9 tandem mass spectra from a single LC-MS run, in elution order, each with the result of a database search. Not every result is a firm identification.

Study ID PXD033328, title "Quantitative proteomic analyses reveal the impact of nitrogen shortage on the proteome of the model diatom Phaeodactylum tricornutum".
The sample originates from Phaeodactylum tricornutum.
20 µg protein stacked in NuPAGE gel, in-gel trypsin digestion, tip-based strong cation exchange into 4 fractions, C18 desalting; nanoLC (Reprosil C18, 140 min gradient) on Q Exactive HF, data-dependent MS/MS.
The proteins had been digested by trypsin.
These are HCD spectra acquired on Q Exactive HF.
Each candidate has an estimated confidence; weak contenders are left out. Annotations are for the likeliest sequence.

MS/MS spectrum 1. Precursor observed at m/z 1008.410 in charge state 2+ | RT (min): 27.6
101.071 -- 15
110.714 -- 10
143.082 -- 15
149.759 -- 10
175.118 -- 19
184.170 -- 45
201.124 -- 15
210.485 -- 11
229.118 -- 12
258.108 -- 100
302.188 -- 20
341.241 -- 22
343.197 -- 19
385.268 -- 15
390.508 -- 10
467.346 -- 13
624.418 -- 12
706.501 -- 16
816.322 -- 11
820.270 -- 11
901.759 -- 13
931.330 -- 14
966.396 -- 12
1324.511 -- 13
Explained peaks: y1 +R at 175.118, y6 at 816.322, y7 +D at 931.330, b2 +AA at 143.082, b3 +D at 258.108, imm Q at 101.071
Rank 1: AADIQEDDQVDEYM(ox)SDR
Conf.: highly likely
Mods: oxidation on M14
Formula: C80H122N22O37S
Matched intensity: 38%

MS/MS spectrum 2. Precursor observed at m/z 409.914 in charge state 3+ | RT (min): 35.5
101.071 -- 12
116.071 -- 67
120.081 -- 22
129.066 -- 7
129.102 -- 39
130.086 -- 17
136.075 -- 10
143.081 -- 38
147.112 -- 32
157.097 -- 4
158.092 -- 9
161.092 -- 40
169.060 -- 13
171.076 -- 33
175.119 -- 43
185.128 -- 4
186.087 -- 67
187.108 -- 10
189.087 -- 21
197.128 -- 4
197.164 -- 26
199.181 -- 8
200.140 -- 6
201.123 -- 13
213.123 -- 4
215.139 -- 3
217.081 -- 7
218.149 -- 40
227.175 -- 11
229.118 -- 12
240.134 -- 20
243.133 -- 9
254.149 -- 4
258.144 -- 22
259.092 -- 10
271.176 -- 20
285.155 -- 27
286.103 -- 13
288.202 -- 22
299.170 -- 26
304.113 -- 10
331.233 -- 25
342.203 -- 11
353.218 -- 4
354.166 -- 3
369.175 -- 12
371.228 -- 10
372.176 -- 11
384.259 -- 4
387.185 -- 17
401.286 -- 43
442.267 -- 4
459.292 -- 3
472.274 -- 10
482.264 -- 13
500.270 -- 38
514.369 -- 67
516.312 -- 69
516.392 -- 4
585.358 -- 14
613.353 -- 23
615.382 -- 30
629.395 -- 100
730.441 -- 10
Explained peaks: y1 +K at 147.112, y2 +A at 218.149, y3 +I at 331.233, y4 +Q at 459.292, y5 +G at 516.312, y6 +V at 615.382, b2 +KE at 258.144, b3 +E at 387.185, b4 +L at 500.270, b5 +L at 613.353, y1-H2O at 129.102, y1-NH3 at 130.086, y2-H2O at 200.140, y2-NH3 at 201.123, y4-NH3 at 442.267, b2-H2O at 240.134, b3-H2O at 369.175, b4-H2O at 482.264, a4 at 472.274, a5 at 585.358, int VGQ at 285.155, int GQI at 299.170, int EEL-H2O at 354.166, int EEL at 372.176, imm Q at 101.071
Rank 1: KEELLVGQIAK
Conf.: almost certain
Mods: none
Formula: C55H98N14O17
Matched intensity: 40%
Looks chimeric with: STDLLIR [z=2] - y1 at 175.119, b2 at 189.087, y2 at 288.202, b3 at 304.113, y3 at 401.286, y4 at 514.369, y5 at 629.395, y6 at 730.441

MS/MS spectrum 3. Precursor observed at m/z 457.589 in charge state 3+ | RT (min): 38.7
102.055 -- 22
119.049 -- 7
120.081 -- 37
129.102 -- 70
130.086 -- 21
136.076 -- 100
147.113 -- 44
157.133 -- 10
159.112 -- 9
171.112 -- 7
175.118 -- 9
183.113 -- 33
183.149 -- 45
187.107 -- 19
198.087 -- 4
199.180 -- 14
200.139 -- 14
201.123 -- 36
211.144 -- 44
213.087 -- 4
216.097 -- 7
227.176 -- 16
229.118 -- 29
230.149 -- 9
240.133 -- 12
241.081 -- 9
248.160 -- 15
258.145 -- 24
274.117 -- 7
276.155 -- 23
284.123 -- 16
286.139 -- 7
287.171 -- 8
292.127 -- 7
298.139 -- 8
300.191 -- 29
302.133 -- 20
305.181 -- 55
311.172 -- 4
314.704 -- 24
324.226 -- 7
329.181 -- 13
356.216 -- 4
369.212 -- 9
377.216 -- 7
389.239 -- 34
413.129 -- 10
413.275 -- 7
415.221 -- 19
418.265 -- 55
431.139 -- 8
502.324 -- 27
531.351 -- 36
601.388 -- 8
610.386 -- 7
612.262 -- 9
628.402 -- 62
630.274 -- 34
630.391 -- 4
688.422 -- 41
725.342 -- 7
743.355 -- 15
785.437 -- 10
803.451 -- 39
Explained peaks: y1 +K at 147.113, y2 +T at 248.160, y3 +G at 305.181, y4 +I at 418.265, y5 +L at 531.351, y6 +P at 628.402, y6^2 at 314.704, b2 +AK at 200.139, b3 +E at 329.181, b6 +EGD at 630.274, b7 +L at 743.355, y1-H2O at 129.102, y1-NH3 at 130.086, y2-H2O at 230.149, y3-H2O at 287.171, y4-NH3^2 at 201.123, y6-H2O at 610.386, b2-NH3 at 183.113, b3-H2O at 311.172, b6-H2O at 612.262, b7-H2O at 725.342, int GDL at 286.139, int LPL at 324.226, int EEGD at 431.139, imm E at 102.055
Rank 1: AKEEGDLPLIGTK
Conf.: almost certain
Mods: none
Formula: C60H103N15O21
Matched intensity: 46%

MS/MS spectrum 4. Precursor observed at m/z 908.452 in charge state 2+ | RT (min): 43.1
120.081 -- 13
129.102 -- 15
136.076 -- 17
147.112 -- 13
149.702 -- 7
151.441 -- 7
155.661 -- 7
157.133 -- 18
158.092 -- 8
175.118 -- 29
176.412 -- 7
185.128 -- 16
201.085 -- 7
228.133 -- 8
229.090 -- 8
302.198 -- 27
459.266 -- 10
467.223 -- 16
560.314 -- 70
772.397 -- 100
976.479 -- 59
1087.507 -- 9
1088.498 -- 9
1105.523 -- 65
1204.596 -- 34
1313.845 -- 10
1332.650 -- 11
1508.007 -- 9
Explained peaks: y1 +R at 175.118, y4 +GQV at 459.266, y5 +T at 560.314, y7 +PD at 772.397, y9 +GF at 976.479, y10 +E at 1105.523, y11 +V at 1204.596, y12 +Q at 1332.650, b2 +AI at 185.128, y1-NH3 at 158.092, y10-H2O at 1087.507, y10-NH3 at 1088.498, b5-NH3 at 467.223, a2 at 157.133, int QV at 228.133, int NN at 229.090, imm F at 120.081
Rank 1: AIANNQVEGFPDTGQVR
Conf.: almost certain
Mods: none
Formula: C77H122N24O27
Matched intensity: 79%

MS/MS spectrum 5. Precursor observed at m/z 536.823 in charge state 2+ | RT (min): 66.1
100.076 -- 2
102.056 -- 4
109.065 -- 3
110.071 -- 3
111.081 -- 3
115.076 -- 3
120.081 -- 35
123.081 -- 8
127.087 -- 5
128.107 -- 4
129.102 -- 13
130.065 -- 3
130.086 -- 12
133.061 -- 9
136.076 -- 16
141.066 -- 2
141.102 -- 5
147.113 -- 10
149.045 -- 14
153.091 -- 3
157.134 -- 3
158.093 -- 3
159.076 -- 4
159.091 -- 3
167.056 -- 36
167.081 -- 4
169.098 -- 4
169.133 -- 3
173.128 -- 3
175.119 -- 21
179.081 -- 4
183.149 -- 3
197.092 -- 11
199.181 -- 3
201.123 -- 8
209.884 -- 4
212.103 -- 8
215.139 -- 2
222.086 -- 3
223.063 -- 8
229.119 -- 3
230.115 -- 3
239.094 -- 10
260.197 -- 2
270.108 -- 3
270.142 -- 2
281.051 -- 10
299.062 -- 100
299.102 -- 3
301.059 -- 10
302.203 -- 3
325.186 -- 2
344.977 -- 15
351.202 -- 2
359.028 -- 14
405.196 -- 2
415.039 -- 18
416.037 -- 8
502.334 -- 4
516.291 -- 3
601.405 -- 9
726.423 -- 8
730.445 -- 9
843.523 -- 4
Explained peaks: y1 +R at 175.119, y4 +TLL at 502.334, y5 +V at 601.405, y6 +E at 730.445, y7 +L at 843.523, b2 +AS at 159.076, b3 +A at 230.115, y1-NH3 at 158.093, b2-H2O at 141.066, b3-H2O at 212.103, b4-H2O at 325.186, imm E at 102.056
Rank 1: ASALEVTLLR
Conf.: highly likely
Mods: none
Formula: C47H85N13O15
Matched intensity: 13%

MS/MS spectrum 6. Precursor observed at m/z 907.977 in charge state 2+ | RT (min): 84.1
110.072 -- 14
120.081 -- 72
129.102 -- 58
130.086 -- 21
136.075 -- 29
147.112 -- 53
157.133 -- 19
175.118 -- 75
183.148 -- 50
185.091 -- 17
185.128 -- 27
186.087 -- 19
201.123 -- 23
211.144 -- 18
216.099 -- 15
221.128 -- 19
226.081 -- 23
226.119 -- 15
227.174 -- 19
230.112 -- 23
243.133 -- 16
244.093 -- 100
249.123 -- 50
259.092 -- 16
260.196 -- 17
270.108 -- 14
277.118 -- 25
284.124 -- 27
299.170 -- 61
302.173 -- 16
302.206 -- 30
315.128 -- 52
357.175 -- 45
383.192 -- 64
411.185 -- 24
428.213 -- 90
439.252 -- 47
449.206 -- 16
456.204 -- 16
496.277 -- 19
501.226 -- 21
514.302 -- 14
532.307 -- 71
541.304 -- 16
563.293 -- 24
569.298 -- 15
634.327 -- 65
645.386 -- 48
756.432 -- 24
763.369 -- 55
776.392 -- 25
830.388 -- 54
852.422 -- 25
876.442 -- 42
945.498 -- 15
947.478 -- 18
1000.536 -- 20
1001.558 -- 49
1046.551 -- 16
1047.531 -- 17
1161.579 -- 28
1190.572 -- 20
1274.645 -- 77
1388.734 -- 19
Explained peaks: y1 +K at 147.112, y2 +I at 260.196, y5 +GNT at 532.307, y6 +I at 645.386, y9 +AND at 945.498, y10 +T at 1046.551, y11 +D at 1161.579, y12 +I at 1274.645, b2 +LA at 185.128, b3 +N at 299.170, b4 +E at 428.213, b5 +I at 541.304, y1-H2O at 129.102, y1-NH3 at 130.086, y5-H2O at 514.302, b4-NH3 at 411.185, a2 at 157.133, int ANE at 315.128, int NEI at 357.175
Rank 1: LANEIIDTANDIGNTIK
Conf.: almost certain
Mods: none
Formula: C77H131N21O29
Matched intensity: 35%

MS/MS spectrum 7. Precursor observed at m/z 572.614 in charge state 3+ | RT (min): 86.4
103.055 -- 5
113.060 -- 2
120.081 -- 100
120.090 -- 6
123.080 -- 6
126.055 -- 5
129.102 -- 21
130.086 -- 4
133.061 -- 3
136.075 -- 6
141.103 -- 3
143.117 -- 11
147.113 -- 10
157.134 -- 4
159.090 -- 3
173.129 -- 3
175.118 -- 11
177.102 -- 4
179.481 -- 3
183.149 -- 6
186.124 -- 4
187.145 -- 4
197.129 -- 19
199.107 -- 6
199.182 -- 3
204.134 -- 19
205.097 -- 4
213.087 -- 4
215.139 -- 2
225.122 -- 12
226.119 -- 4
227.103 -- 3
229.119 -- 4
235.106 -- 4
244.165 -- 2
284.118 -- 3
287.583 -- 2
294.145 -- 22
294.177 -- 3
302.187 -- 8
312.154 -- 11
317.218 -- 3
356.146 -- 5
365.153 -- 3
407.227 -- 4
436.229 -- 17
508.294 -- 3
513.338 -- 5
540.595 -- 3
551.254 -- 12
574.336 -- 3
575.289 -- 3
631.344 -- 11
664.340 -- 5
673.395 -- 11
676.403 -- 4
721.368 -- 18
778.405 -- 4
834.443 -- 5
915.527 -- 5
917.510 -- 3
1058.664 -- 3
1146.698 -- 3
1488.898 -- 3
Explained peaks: y1 +K at 147.113, y2 +G at 204.134, y3 +L at 317.218, y7 at 631.344, y8 +F at 778.405, b2 +FG at 205.097, y1-H2O at 129.102, y1-NH3 at 130.086, y2-H2O at 186.124, a2 at 177.102, imm F at 120.081
Rank 1: FGIDDFDKFGGEALGK
Conf.: highly likely
Mods: none
Formula: C79H114N18O25
Matched intensity: 37%

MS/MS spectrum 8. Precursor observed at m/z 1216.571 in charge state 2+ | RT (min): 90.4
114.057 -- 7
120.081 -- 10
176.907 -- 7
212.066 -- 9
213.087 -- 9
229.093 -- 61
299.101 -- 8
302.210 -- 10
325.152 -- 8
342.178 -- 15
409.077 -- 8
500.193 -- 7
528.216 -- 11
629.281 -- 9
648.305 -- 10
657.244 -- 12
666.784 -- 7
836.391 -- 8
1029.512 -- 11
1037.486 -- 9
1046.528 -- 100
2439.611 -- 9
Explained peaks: y8 at 836.391, y10 +PL at 1046.528, b2 +NN at 229.093, b3 +L at 342.178, y10-NH3 at 1029.512, b2-NH3 at 212.066, b3-NH3 at 325.152, int PD at 213.087
Rank 1: NNLSPDWEESTLPLSTLC(cam)GGNK
Conf.: about even

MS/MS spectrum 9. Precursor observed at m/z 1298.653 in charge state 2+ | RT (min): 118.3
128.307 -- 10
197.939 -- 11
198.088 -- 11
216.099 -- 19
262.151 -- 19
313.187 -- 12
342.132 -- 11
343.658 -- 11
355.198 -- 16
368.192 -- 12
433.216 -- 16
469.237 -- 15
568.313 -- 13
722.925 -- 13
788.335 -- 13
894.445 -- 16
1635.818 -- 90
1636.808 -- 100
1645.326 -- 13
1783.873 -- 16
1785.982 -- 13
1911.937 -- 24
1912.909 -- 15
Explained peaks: y2 +SR at 262.151, y4 +GN at 433.216, y8 at 894.445, y15 at 1635.818, y17 +EF at 1911.937, b3 +VVN at 313.187, b6-H2O at 568.313, y15 isotope at 1636.808
Rank 1: VVNTATVEFPMTALVEAYQVGNSR
Conf.: highly likely
Mods: none
Formula: C114H182N30O37S
Matched intensity: 59%